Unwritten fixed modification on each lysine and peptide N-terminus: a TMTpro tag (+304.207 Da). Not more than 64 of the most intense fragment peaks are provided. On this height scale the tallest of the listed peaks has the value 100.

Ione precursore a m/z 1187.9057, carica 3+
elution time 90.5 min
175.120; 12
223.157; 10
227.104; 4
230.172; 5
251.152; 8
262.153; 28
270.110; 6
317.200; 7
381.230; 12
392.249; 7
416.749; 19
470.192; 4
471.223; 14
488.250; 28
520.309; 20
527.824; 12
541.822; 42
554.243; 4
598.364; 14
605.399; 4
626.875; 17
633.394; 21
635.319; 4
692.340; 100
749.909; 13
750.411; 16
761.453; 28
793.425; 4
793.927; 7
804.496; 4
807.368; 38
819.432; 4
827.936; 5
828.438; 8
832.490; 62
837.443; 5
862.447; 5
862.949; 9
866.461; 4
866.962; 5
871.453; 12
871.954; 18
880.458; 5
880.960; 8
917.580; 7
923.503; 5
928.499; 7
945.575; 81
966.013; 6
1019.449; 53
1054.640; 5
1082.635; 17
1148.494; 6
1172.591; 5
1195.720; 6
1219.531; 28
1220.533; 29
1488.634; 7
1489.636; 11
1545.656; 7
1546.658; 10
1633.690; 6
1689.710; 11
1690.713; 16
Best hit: SQLQALHIGMDSSSIGSGPGDAEPDDGFPESR - high, 99%
Modified residues: only the fixed ones
Formula: C143[13C]7H234N40[15N]2O56S
Calculated monoisotopic mass: 3560.6650 Da
Intensity explained: 88%
Backbone bonds with an ion: 24 of 31
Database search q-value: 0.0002
Protein match: Rho-associated protein kinase 2 (Rock2, P70336)
Position in protein: 1121-1152
Species: Mus musculus
Observed mass: 3560.695 Da
Residues the ladder does not order: M10-D11, G16-S17, P19-D21, P24-D25, P29-E30
Fragment assignments:
692.34 y6
945.58 b6
832.49 b5
1019.45 y9
541.82 b7++
807.37 y7
1220.53 y11 iso1
1219.53 y11
761.45 b4
262.15 y2
488.25 y4
633.39 b3
520.31 b2
871.95 b14-H2O++ iso1
1082.64 b7
626.88 b9++
750.41 b11++ iso1
1690.71 y17 iso1
471.22 y4-NH3
598.36 b8++
749.91 b11++
871.45 b14-H2O++
175.12 y1
1689.71 y17
1489.64 y14 iso1
1546.66 y15 iso1
223.16 internal-LH-CO
251.15 internal-LH
828.44 b13-H2O++ iso1
880.96 b14++ iso1
392.25 b1
1488.63 y14
917.58 a6
793.93 b12++ iso1
1545.66 y15
1195.72 b8
1148.49 y10
270.11 internal-PGD
1054.64 a7
827.94 b13-H2O++
880.46 b14++
635.32 y5
804.50 a5
793.43 b12++
227.10 internal-EP
470.19 internal-PGDAE
605.40 a3

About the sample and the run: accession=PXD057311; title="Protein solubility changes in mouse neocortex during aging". Organism of origin: Mus musculus. Recorded for this sample: run type: fraction series; material: neocortex; fraction: basic pH fraction 64. The protein sample was treated with trypsin for digestion. Mass spectrometer: Orbitrap Exploris 480. Fragmentation method: HCD.